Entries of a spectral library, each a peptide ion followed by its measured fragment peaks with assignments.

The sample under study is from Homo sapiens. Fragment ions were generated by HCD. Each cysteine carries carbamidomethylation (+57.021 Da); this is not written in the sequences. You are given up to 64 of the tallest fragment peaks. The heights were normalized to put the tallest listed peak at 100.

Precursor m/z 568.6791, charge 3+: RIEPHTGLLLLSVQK
    m=101.0715 i=20 "imm(Q)"
    m=110.0717 i=56 "imm(H)"
    m=116.0710 i=20
    m=120.0811 i=33
    m=129.1024 i=36 "y1-H2O"
    m=130.0864 i=30 "y1-NH3"
    m=147.1130 i=37 "y1"
    m=183.1492 i=20
    m=201.1242 i=10 "LS internal"
    m=204.1346 i=11
    m=211.1445 i=30
    m=219.1497 i=11
    m=227.1756 i=11 "LL internal"
    m=228.1348 i=10 "VQ internal"
    m=235.1192 i=21 "PH internal"
    m=239.1505 i=11
    m=240.1346 i=16 "b4-NH3++"
    m=257.1612 i=22 "y2-H2O"
    m=258.1452 i=48 "y2-NH3"
    m=272.1612 i=6 "TGL internal"
    m=275.1715 i=23 "y2"
    m=303.1797 i=82
    m=310.2124 i=12
    m=315.1659 i=11 "SVQ internal"
    m=317.1773 i=51 "b5++"
    m=344.6986 i=15
    m=358.1612 i=11
    m=358.6945 i=6 "b6-H2O++"
    m=367.7006 i=28 "b6++"
    m=371.2402 i=18 "a3"
    m=374.1988 i=15
    m=374.2401 i=15 "y3"
    m=387.2063 i=53 "b7-H2O++"
    m=396.2119 i=77 "b7++"
    m=399.2354 i=88 "b3"
    m=429.7510 i=15
    m=438.7563 i=59
    m=452.7539 i=100 "b8++"
    m=461.2728 i=32 "y4"
    m=495.2965 i=18
    m=496.2877 i=32 "b4"
    m=500.2895 i=26 "b9-H2O++"
    m=509.2960 i=95 "b9++"
    m=551.8425 i=6
    m=556.8340 i=24 "b10-H2O++"
    m=562.6749 i=26 "precursor-H2O+++"
    m=563.0070 i=45 "precursor-NH3+++"
    m=565.8375 i=73 "b10++"
    m=574.3557 i=33 "y5"
    m=605.3541 i=6 "a5"
    m=622.3792 i=18 "b11++"
    m=633.3461 i=32 "b5"
    m=644.3904 i=11 "y12-H2O++"
    m=647.8850 i=25
    m=653.3978 i=6 "y12++"
    m=656.8895 i=52 "b12-H2O++"
    m=687.4392 i=41 "y6"
    m=731.8685 i=16
    m=755.4034 i=20
    m=791.4135 i=6 "b7"
    m=800.5223 i=34 "y7"
    m=904.4966 i=12 "b8"
    m=970.6331 i=24 "y9"
    m=1071.6815 i=24 "y10"
Assignment confidence: high